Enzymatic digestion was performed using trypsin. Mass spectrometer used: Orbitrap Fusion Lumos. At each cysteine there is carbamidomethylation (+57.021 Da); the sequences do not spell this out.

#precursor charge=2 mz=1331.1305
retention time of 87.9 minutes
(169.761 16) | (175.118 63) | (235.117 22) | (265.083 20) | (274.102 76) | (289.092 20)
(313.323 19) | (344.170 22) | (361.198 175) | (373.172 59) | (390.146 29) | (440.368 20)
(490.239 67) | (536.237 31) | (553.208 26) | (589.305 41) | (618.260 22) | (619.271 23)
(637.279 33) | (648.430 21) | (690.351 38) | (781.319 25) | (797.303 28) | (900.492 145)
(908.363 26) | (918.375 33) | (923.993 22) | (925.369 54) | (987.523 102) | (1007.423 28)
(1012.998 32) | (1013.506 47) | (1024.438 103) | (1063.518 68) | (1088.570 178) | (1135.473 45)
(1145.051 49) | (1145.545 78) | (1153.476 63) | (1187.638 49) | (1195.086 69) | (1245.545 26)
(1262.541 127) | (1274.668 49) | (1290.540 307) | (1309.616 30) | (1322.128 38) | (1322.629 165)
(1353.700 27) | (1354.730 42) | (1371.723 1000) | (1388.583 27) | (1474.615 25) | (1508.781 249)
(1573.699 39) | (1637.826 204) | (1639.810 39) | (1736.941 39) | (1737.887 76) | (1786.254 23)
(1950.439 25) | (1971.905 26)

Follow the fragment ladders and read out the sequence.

Charge 2+ and m/z 1331.1305 put the neutral mass of the precursor at 2660.246 Da.

From the C-terminus, the y series, with water plus one proton (19.018) as its origin:
y1 175.118: +156.100 = R
y2 361.198: +186.080 = W
y3 490.239: +129.041 = E
y4 589.305: +99.066 = V
y5 690.351: +101.046 = T
y7 900.492: +210.141 = tentatively L/I + P, order unknown
y8 987.523: +87.031 = S
y9 1088.570: +101.047 = T
y10 1187.638: +99.068 = V
y11 1274.668: +87.030 = S
y12 1371.723: +97.055 = P
y13 1508.781: +137.058 = H
y14 1637.826: +129.045 = E
Last y ion to MH+: 1023.43 = a gap, left open

b series (read from the N-terminus; start 1.007, a proton):
b? 274.102: +273.095 = tentatively C(+57.02) + L/I, or S + W, order unknown
b? 373.172: +99.070 = V
b? 536.237: +163.065 = Y
b? 637.279: +101.042 = T
b? 797.303: +160.024 = C(+57.02)
b? 925.369: +128.066 = Q
b? 1024.438: +99.069 = V
b? 1153.476: +129.038 = E
b? 1290.540: +137.064 = H
b? 1474.615: +184.075 = tentatively P + S, order unknown
b? 1573.699: +99.084 = V
b? 1971.905: +398.206 = a gap, left open

Partial sequence: {273.095}VYTCQVEHPSVTS{210.141}TVEWR.

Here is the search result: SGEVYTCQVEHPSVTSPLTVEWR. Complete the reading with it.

The gap of 273.095 is SGE, calculated 273.096.
The gap of 210.141 is PL, calculated 210.137.
Calculated mass 2660.254 Da; observed 2660.246 Da.

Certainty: 0.99
Fragment annotation: 175.118 is y1 | 361.198 is y2 | 490.239 is y3 | 589.305 is y4 | 690.351 is y5 | 900.492 is y7 | 987.523 is y8 | 1088.570 is y9 | 1187.638 is y10 | 1274.668 is y11 | 1371.723 is y12 | 1508.781 is y13 | 1637.826 is y14 | 1012.998 is y17 2+ | 1063.518 is y18 2+ | 1145.051 is y19 2+ | 274.102 is b3 | 373.172 is b4 | 536.237 is b5 | 637.279 is b6 | 797.303 is b7 | 925.369 is b8 | 1024.438 is b9 | 1153.476 is b10 | 1290.540 is b11 | 1474.615 is b13 | 1573.699 is b14 | 1971.905 is b18 | 344.170 is y2-NH3 | 1353.700 is y12-H2O | 619.271 is b6-H2O | 1135.473 is b10-H2O | 1262.541 is a11 | 1322.128 is p-H2O 2+ | 1322.629 is p-NH3 2+ | 235.117 is internal HP | 390.146 is internal TCQ | 553.208 is internal YTCQ | 1013.506 is y17 2+ isotope | 1145.545 is y19 2+ isotope